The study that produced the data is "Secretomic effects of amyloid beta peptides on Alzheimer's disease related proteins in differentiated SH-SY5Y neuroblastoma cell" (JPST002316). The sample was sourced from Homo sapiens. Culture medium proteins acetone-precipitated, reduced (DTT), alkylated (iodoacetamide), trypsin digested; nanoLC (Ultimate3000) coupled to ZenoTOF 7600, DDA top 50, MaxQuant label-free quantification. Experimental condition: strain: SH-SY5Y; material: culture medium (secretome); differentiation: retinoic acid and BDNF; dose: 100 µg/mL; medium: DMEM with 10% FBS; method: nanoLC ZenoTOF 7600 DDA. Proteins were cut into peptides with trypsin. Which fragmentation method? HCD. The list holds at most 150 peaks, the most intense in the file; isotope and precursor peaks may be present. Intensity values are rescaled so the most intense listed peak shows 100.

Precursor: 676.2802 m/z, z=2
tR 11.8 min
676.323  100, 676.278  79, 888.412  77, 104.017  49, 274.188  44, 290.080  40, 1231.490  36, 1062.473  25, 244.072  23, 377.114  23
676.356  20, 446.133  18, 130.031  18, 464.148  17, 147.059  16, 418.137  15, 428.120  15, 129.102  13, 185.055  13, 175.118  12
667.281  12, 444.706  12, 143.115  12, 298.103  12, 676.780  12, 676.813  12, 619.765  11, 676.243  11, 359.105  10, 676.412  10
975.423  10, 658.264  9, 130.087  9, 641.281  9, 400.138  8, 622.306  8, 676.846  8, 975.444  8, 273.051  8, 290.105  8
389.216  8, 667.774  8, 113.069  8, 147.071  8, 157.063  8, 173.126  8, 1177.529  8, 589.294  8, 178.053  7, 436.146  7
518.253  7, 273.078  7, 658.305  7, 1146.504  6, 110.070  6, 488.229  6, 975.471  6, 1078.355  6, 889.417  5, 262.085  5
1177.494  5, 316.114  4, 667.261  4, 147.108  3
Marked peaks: 676.278 [precursor++], 888.412 [y8+], 274.188 [y2+], 290.080 [b2+], 1062.473 [y10+], 377.114 [b3+], 446.133 [b4-H2O+], 464.148 [b4+], 147.059 [a1+], 175.118 [y1+], 444.706 [y8++], 298.103 [internal AED-H2O], 359.105 [b3-H2O+], 975.444 [y9+], 389.216 [y3+], 667.774 [precursor-NH3++], 589.294 [y5+], 518.253 [y4+], 658.305 [y6-H2O+], 488.229 [y9++], 1078.355 [b10+], 889.417 [y8+ isotope], 262.085 [a2+], 1177.494 [y11+], 316.114 [internal AED], 667.261 [precursor-H2O++]
Sequence: C(+71.04)DSSPDSAEDVR (fairly high)
Mods: propionamide on C1; Calculated mass: 1350.5358 Da; Precursor error: +7.4 ppm; Share of listed intensity explained: 46%; Backbone bonds with an ion: 9 of 11; Measured neutral mass: 1350.546 Da; Order not shown by the fragments: P5-S7